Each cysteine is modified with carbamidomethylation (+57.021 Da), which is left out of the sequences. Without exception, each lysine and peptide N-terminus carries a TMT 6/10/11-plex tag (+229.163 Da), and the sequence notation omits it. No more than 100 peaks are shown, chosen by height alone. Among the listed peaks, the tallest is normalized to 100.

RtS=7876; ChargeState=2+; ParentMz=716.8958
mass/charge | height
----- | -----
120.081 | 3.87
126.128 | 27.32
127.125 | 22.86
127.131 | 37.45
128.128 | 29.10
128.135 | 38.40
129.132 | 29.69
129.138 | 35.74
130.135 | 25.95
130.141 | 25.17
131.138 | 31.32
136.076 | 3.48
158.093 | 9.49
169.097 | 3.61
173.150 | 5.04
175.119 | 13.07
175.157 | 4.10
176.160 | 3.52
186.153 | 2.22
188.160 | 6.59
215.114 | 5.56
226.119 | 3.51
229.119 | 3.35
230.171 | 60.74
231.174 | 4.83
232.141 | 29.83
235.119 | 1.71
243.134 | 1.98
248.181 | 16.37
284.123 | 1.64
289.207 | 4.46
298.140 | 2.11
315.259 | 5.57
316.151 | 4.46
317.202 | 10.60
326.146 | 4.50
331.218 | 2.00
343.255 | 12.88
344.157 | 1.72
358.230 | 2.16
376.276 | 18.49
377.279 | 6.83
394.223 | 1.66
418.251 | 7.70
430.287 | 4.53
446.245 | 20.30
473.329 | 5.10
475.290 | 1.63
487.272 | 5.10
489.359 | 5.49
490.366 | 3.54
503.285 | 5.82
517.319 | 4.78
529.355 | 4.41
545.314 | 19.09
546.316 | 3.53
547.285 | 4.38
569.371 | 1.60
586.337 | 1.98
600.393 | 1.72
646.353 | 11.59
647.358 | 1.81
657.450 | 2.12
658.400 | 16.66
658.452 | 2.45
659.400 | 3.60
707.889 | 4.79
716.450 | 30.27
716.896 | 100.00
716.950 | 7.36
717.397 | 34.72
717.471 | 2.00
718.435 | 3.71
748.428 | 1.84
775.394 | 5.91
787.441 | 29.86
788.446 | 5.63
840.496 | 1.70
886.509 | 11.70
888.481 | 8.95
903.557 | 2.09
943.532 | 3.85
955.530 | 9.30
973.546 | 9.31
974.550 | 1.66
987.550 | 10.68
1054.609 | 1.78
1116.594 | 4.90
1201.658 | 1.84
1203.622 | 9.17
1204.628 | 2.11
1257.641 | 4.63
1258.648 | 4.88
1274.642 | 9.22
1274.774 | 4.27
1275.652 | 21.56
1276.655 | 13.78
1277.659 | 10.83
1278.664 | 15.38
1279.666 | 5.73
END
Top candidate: SEVLEVSVEGR
Confidence: 99%
Modified residues: only the fixed ones | Monoisotopic mass: 1431.7772 Da | Share of listed intensity explained: 72% | Organism: Homo sapiens | Measured neutral mass: 1431.777 Da | Stretches of unproven order: V8-E9
Annotation: 716.896: parent²⁺, 230.171: intact tag, 128.135: reporter ion, 127.131: reporter ion, 129.138: reporter ion, 717.397: parent²⁺ iso1, 131.138: reporter ion, 787.441: b(5), 232.141: y(2), 129.132: reporter ion, 128.128: reporter ion, 126.128: reporter ion, 130.135: reporter ion, 130.141: reporter ion, 127.125: reporter ion, 446.245: b(2), 545.314: b(3), 658.400: b(4), 175.119: y(1), 886.509: b(6), 646.353: y(6), 987.550: y(9), 317.202: b(1), 158.093: y(1)-NH3, 973.546: b(7), 955.530: b(7)-H2O, 888.481: y(8), 418.251: a(2), 775.394: y(7), 788.446: b(5) iso1, 215.114: y(2)-NH3, 1116.594: y(10), 231.174: intact tag iso1, 707.889: parent-H2O²⁺, 517.319: a(3), 289.207: a(1), 316.151: EVS internal, 547.285: y(5), 659.400: b(4) iso1, 546.316: b(3) iso1, 229.119: EV internal, 298.140: EVS-H2O internal, 243.134: LE internal, 1201.658: b(9), 647.358: y(6) iso1, 1054.609: b(8)-H2O, 344.157: y(3)-NH3, 974.550: b(7) iso1

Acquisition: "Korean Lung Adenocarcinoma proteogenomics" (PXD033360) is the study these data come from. The sample was sourced from Homo sapiens. Conditions of this sample: material: lung tissue; clinical group: never-smoker lung adenocarcinoma without EGFR or ALK alteration; extract: tryptic peptides, high-pH reversed-phase fraction, global proteome; fraction: 21. Protein digestion was performed with trypsin. The instrument was Q Exactive, and the fragmentation method was HCD.